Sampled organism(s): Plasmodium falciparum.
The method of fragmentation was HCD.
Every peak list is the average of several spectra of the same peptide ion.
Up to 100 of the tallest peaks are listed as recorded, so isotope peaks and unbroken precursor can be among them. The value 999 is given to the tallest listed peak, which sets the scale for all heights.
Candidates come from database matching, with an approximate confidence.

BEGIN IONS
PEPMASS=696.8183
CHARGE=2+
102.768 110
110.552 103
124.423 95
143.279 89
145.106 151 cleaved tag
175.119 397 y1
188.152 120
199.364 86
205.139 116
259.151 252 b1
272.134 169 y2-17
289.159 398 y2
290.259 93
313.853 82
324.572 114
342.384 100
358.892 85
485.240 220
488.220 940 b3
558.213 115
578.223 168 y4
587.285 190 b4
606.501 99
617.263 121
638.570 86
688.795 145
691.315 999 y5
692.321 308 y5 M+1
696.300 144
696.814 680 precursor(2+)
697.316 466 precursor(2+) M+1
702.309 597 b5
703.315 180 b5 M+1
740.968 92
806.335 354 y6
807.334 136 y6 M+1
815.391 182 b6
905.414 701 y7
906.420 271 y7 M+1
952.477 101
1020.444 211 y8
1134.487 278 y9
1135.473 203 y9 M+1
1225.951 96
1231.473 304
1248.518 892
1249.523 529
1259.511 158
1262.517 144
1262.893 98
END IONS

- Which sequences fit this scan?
  (itraq4)-NNDVDIC(cam)ENR (0.99)

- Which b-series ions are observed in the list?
  b1, b3, b4, b5 and b6.

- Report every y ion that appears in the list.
  y1, y2, y4, y5, y6, y7, y8 and y9.